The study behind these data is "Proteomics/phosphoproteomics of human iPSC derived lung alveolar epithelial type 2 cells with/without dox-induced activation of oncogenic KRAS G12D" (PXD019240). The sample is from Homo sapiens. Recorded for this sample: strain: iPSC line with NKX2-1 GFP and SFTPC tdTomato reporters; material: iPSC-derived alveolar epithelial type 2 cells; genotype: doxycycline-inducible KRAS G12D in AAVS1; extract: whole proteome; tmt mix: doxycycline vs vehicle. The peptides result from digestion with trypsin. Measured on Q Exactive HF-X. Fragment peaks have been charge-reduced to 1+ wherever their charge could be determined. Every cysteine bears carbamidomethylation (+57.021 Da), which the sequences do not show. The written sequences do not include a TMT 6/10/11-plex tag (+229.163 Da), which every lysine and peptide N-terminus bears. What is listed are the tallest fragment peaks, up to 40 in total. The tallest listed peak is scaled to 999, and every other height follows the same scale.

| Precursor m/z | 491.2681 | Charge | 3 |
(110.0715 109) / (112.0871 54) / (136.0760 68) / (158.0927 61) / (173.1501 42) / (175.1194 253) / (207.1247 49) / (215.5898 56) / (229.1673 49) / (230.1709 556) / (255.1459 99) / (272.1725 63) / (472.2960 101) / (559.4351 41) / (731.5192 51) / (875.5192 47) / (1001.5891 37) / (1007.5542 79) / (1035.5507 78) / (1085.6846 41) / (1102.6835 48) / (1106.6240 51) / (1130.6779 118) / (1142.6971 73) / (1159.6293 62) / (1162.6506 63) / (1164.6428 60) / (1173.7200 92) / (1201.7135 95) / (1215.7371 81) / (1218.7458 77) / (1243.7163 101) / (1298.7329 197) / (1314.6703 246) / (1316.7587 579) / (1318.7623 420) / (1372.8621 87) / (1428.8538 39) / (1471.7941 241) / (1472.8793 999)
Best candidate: KQCCVYR [very likely, 90%]
Formula: C57[13C]8H108N16[15N]2O16S2
Monoisotopic mass: 1470.7841 Da
Share of listed intensity explained: 26%
Bonds covered: 3 of 6
Protein: Histone-lysine N-methyltransferase 2B (KMT2B, Q9UMN6)
Location: 997-1003
Precursor neutral mass: 1470.782 Da
Residues the ladder does not order: K1-C3, V5-Y6
Explained peaks:
(110.0715 109) none / (112.0871 54) Imm-R-NH3 / (136.0760 68) Imm-Y / (158.0927 61) y1-NH3 / (173.1501 42) none / (175.1194 253) y1 / (207.1247 49) none / (215.5898 56) none / (229.1673 49) none / (230.1709 556) tag ion / (255.1459 99) none / (272.1725 63) none / (472.2960 101) none / (559.4351 41) a1 / (731.5192 51) none / (875.5192 47) b3 / (1001.5891 37) none / (1007.5542 79) a4 / (1035.5507 78) b4 / (1085.6846 41) none / (1102.6835 48) none / (1106.6240 51) none / (1130.6779 118) none / (1142.6971 73) none / (1159.6293 62) none / (1162.6506 63) none / (1164.6428 60) none / (1173.7200 92) none / (1201.7135 95) none / (1215.7371 81) none / (1218.7458 77) none / (1243.7163 101) none / (1298.7329 197) none / (1314.6703 246) none / (1316.7587 579) none / (1318.7623 420) none / (1372.8621 87) none / (1428.8538 39) none / (1471.7941 241) prec / (1472.8793 999) none